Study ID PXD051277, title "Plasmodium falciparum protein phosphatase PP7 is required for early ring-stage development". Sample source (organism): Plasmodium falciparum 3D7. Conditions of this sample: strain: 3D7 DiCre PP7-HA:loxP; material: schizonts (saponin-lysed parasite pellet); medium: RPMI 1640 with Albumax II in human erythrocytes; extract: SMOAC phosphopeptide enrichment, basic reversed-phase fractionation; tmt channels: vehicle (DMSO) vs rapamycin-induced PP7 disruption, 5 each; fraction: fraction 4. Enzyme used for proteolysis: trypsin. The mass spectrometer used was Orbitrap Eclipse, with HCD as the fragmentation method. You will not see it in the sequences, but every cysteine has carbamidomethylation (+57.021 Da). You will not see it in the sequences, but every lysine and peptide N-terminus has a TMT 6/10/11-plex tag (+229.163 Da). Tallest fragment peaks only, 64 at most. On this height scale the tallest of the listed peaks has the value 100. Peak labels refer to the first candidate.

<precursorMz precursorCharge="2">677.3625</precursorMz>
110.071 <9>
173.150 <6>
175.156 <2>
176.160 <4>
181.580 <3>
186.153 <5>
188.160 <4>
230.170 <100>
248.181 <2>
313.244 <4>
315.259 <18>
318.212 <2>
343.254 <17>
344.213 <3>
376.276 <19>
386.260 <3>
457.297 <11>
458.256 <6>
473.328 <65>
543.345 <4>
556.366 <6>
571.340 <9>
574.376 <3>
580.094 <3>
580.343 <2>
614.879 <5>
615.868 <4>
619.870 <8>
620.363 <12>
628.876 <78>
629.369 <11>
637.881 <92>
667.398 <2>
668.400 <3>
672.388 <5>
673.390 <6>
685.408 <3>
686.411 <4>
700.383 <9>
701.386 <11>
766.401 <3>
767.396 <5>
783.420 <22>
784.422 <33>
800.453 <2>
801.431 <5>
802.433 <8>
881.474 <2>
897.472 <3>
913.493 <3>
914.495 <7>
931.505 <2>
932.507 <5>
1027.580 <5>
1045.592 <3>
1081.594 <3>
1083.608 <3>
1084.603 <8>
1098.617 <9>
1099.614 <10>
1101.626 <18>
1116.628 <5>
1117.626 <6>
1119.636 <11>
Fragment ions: 376.276 (y1) | 473.328 (y2) | 343.254 (b1) | 457.297 (b2) | 571.340 (b3) | 700.383 (b4) | 556.366 (y3-H3PO4) | 685.408 (y4-H3PO4) | 913.493 (y6-H3PO4) | 783.420 (b5-H3PO4) | 315.259 (a1) | 543.345 (a3) | 672.388 (a4) | 230.170 (intact tag)
Likeliest peptide: INNET[Phospho]PK, confident
Modifications: phosphorylation on T5 | Calculated monoisotopic mass: 1352.7107 Da | Explained intensity: 39% | Bonds covered: 6 of 6 | Source protein: NE-rich protein (PF3D7_0723800, Q8IBL5) | Protein's organism: Plasmodium falciparum | Measured neutral mass: 1352.710 Da | Order not fixed by the main ion series: none